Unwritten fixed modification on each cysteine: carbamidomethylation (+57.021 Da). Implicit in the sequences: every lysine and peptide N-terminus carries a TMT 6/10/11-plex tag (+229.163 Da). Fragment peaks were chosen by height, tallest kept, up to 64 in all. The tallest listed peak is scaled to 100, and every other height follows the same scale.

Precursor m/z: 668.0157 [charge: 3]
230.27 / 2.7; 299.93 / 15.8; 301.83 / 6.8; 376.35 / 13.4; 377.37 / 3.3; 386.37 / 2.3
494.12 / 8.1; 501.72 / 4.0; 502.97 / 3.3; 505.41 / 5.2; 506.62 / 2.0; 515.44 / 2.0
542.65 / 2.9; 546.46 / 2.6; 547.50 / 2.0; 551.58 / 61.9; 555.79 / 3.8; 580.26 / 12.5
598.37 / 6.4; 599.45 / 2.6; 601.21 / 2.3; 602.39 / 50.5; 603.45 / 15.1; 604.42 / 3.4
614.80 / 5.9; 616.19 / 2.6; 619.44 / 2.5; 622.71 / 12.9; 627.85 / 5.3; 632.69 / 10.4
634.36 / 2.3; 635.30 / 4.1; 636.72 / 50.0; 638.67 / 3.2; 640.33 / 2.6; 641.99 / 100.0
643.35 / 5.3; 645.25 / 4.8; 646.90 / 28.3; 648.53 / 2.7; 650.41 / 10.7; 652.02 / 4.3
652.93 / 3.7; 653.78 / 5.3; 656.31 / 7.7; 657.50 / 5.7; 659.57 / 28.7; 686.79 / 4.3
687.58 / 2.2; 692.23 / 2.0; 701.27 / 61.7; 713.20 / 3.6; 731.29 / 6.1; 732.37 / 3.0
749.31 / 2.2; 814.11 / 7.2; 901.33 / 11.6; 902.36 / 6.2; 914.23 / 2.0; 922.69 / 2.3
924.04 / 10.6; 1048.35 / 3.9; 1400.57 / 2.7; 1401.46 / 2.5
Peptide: RPDQMEDGLEPEK
Estimated confidence: firm
Close rivals: none in contention
Modifications: only the fixed ones; Calculated monoisotopic mass: 2001.0243 Da; Matched intensity: 53%; Source protein: Kinesin-like protein KIFC1 (KIFC1, Q9BW19); Protein positions: 38-50; Neutral mass: 2001.025 Da
Fragment annotation:
230.27 / 2.7 = ?; 299.93 / 15.8 = b3++; 301.83 / 6.8 = y3++; 376.35 / 13.4 = y1; 377.37 / 3.3 = y1 M+1; 386.37 / 2.3 = b1
494.12 / 8.1 = b6++; 501.72 / 4.0 = ?; 502.97 / 3.3 = ?; 505.41 / 5.2 = y2; 506.62 / 2.0 = ?; 515.44 / 2.0 = ?
542.65 / 2.9 = ?; 546.46 / 2.6 = ?; 547.50 / 2.0 = ?; 551.58 / 61.9 = b7++; 555.79 / 3.8 = ?; 580.26 / 12.5 = b8++ or b3-H2O
598.37 / 6.4 = b3; 599.45 / 2.6 = b3 M+1; 601.21 / 2.3 = ?; 602.39 / 50.5 = y3; 603.45 / 15.1 = y3 M+1; 604.42 / 3.4 = ?
614.80 / 5.9 = ?; 616.19 / 2.6 = ?; 619.44 / 2.5 = ?; 622.71 / 12.9 = ?; 627.85 / 5.3 = ?; 632.69 / 10.4 = ?
634.36 / 2.3 = ?; 635.30 / 4.1 = ?; 636.72 / 50.0 = b9++; 638.67 / 3.2 = ?; 640.33 / 2.6 = ?; 641.99 / 100.0 = ?
643.35 / 5.3 = ?; 645.25 / 4.8 = ?; 646.90 / 28.3 = ?; 648.53 / 2.7 = ?; 650.41 / 10.7 = ?; 652.02 / 4.3 = ?
652.93 / 3.7 = ?; 653.78 / 5.3 = ?; 656.31 / 7.7 = ?; 657.50 / 5.7 = ?; 659.57 / 28.7 = ?; 686.79 / 4.3 = ?
687.58 / 2.2 = ?; 692.23 / 2.0 = ?; 701.27 / 61.7 = b10++; 713.20 / 3.6 = ?; 731.29 / 6.1 = y4; 732.37 / 3.0 = y4 M+1
749.31 / 2.2 = b11++; 814.11 / 7.2 = b12++; 901.33 / 11.6 = y6; 902.36 / 6.2 = y6 M+1; 914.23 / 2.0 = ?; 922.69 / 2.3 = ?
924.04 / 10.6 = ?; 1048.35 / 3.9 = ?; 1400.57 / 2.7 = b10; 1401.46 / 2.5 = b10 M+1

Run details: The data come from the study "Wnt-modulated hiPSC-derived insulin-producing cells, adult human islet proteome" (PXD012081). The material is from Homo sapiens. Proteolysis was carried out with trypsin. Setup: Orbitrap Fusion, CID. Low-resolution MS/MS; allow 0.5 m/z on fragment masses.